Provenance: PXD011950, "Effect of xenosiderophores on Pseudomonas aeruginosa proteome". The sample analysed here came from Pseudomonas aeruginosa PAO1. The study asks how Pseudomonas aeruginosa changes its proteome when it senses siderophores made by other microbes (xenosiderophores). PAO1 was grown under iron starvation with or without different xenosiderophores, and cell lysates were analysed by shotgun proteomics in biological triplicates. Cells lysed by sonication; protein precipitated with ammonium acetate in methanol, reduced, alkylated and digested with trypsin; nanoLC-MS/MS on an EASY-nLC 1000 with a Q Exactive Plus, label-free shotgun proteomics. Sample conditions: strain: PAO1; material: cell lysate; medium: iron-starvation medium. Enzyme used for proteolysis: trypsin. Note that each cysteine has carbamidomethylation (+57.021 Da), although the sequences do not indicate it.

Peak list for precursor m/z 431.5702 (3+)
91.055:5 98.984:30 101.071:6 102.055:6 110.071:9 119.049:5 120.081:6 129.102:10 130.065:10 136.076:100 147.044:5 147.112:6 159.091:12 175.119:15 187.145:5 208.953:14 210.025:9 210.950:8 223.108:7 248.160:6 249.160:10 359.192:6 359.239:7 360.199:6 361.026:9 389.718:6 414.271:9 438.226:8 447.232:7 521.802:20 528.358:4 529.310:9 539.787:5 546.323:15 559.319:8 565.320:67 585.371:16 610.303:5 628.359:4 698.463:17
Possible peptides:
* YSLRVDEALAR (confidence 99%)
Mods: none
Precursor error: +0.2 ppm
Share of listed intensity explained: 45%
Bond coverage: 5 of 10
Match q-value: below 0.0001
Protein: PvdL (pvdL, Q9I157)
Neutral mass: 1291.689 Da
Matched peaks:
| m/z | ion |
|---|---|
| 175.12 | y1 |
| 359.24 | y3 |
| 559.32 | y5 |
| 521.80 | y9^2 |
| 565.32 | y10^2 |
| 223.11 | a2 |
| 102.06 | imm E |
| 136.08 | imm Y |